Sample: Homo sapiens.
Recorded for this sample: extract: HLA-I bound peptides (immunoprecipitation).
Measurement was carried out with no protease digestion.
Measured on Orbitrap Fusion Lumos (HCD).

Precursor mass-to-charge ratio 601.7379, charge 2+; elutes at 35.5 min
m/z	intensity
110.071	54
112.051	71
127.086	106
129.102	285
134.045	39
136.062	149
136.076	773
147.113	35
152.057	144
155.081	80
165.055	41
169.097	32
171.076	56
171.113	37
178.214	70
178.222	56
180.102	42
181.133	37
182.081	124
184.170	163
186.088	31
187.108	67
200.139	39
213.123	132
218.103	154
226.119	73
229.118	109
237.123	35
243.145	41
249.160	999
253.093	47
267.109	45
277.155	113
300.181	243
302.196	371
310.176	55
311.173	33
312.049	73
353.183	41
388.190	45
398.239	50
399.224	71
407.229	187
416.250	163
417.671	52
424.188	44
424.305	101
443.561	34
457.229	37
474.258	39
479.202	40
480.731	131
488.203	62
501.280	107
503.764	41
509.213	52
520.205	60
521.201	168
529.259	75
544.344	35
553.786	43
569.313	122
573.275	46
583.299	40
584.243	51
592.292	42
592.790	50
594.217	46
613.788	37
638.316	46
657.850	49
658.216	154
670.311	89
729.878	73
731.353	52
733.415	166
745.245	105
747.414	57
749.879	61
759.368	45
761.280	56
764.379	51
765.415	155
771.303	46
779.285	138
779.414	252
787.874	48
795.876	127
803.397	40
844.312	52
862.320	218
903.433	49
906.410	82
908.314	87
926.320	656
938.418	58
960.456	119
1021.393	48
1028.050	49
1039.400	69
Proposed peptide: YIM[Oxidation]EEHDSY - 0.99
Chemical formula: C52H71N11O20S; Monoisotopic mass: 1201.4598 Da; Precursor error: +1.2 ppm; Intensity explained: 35%; Bond coverage: 5 of 8; Protein: Bridge-like lipid transfer protein family member 1 (BLTP1, Q2LD37); Location: 3058-3066; Organism: Homo sapiens; Neutral mass: 1201.461 Da
Identified fragments: 249.16 (a2), 136.08 (Imm-Y), 926.32 (y7), 862.32 (y7-CH4SO), 521.20 (y4), 779.29 (y6), 182.08 (y1), 277.16 (b2), 908.31 (y7-H2O), 1039.40 (y8), 488.20 (y8-CH4SO²⁺), 520.21 (y8²⁺), 761.28 (y6-H2O), 110.07 (Imm-H), 1021.39 (b8), 424.19 (b3)